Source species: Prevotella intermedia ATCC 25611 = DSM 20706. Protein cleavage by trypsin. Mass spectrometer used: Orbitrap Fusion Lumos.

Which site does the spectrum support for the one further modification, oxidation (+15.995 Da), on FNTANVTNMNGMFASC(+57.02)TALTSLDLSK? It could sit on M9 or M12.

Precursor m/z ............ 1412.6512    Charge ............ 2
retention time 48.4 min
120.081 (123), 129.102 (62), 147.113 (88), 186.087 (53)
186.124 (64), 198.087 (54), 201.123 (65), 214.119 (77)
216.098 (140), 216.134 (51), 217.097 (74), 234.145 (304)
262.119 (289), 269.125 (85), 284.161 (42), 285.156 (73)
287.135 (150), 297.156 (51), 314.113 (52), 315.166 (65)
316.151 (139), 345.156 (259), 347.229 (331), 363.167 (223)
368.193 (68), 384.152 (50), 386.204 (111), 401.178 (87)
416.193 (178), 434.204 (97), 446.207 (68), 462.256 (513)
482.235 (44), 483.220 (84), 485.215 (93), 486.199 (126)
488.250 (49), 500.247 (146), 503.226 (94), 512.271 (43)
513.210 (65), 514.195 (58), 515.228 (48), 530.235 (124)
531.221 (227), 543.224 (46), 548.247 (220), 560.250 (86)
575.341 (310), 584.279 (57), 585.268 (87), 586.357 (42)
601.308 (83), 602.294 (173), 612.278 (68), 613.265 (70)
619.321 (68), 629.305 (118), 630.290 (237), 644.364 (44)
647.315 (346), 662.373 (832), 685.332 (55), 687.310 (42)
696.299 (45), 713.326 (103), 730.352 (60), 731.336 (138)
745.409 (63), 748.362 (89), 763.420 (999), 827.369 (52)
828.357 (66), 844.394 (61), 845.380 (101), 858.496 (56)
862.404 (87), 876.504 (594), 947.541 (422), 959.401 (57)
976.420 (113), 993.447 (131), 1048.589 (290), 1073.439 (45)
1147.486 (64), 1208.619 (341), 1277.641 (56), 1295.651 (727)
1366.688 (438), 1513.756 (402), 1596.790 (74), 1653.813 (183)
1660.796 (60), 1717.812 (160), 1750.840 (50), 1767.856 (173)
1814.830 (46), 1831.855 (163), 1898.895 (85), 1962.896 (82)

b9 at 993.447, y16 at 1717.812 and y17 at 1831.855: consistent with M12, not with M9. The position is M12, as in FNTANVTNMNGM(+15.99)FASC(+57.02)TALTSLDLSK.

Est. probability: 99%
Interpreted peaks: 120.081 [F immonium], 129.102 [y1-H2O], 147.113 [y1], 186.087 [internal AN], 186.124 [internal NV-CO], 198.087 [internal NT-H2O], 201.123 [internal VT], 214.119 [internal NV], 216.098 [internal NT], 216.134 [y2-H2O], 234.145 [y2], 262.119 [b2], 269.125 [internal NTA-H2O], 285.156 [internal ANV], 287.135 [internal NTA], 297.156 [internal NVT-H2O], 315.166 [internal NVT], 316.151 [internal SLD], 345.156 [b3-H2O], 347.229 [y3], 363.167 [b3], 386.204 [internal TANV], 401.178 [internal NTAN], 416.193 [b4-H2O], 434.204 [b4], 446.207 [internal VTNM], 462.256 [y4], 530.235 [b5-H2O], 531.221 [b5-NH3], 548.247 [b5], 575.341 [y5], 619.321 [a6], 629.305 [b6-H2O], 630.290 [b6-NH3], 644.364 [y6-H2O], 647.315 [b6], 662.373 [y6], 730.352 [b7-H2O], 731.336 [b7-NH3], 745.409 [y7-H2O], 748.362 [b7], 763.420 [y7], 844.394 [b8-H2O], 845.380 [b8-NH3], 858.496 [y8-H2O], 862.404 [b8], 876.504 [y8], 947.541 [y9], 976.420 [b9-NH3], 993.447 [b9], 1048.589 [y10], 1147.486 [b11-NH3], 1208.619 [y11], 1277.641 [y12-H2O], 1295.651 [y12], 1366.688 [y13], 1513.756 [y14], 1596.790 [y15-CH4SO], 1653.813 [y16-CH4SO], 1660.796 [y15], 1717.812 [y16], 1767.856 [y17-CH4SO], 1814.830 [y17-NH3], 1831.855 [y17], 1898.895 [y18-CH4SO], 1962.896 [y18]